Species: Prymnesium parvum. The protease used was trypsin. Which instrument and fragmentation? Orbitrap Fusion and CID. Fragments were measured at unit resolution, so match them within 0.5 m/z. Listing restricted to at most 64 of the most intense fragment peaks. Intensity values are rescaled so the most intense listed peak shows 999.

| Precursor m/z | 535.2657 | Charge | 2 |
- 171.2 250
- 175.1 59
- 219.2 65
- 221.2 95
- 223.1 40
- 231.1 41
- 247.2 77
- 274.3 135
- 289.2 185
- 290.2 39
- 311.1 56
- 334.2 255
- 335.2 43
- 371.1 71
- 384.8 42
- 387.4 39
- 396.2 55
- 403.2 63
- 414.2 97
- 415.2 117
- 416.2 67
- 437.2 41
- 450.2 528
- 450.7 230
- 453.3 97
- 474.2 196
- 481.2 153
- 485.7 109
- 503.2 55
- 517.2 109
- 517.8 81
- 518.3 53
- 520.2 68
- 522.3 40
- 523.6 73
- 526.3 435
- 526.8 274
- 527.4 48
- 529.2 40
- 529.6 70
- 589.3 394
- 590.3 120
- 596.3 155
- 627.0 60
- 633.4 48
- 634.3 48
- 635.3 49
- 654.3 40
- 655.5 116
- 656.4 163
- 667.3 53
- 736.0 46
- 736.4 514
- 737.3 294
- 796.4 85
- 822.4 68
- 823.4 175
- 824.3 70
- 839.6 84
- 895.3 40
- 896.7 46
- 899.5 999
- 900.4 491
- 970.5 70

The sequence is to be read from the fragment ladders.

The precursor ion at m/z 535.2657 carries charge 2+, so its neutral mass is 1068.517 Da.

We read the y series from the C-terminus, starting from water plus a proton (19.018):
y1 175.1: +156.1 = R
y2 274.3: +99.2 = V
y3 403.2: +128.9 = E
y4 474.2: +71.0 = A
y5 589.3: +115.1 = D
y6 736.4: +147.1 = F
y7 899.5: +163.1 = Y
y8 970.5: +71.0 = A
Step from the final y ion to the whole peptide (MH+): 99.0 = V

b ions read from the N-terminal end; the starting point is a proton (1.007):
b2 171.2: +170.2 = a gap (could be A + V, or G + L/I, in either order)
b3 334.2: +163.0 = Y
b4 481.2: +147.0 = F
b5 596.3: +115.1 = D
b6 667.3: +71.0 = A
b7 796.4: +129.1 = E
b8 895.3: +98.9 = V
The whole peptide (MH+ - H2O) lies 156.2 above the last b ion, matching R

The peptide in the match is VAYFDAEVR, at 1068.524 Da by calculation.

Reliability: very strong
Assigned peaks: 171.2 (b(2)), 175.1 (y(1)), 274.3 (y(2)), 334.2 (b(3)), 403.2 (y(3)), 450.2 (y(7)++), 453.3 (a(4)), 474.2 (y(4)), 481.2 (b(4)), 485.7 (y(8)++), 526.3 (prec-H2O++), 589.3 (y(5)), 590.3 (y(5) 13C), 596.3 (b(5)), 667.3 (b(6)), 736.4 (y(6)), 737.3 (y(6) 13C), 796.4 (b(7)), 895.3 (b(8)), 899.5 (y(7)), 900.4 (y(7) 13C), 970.5 (y(8))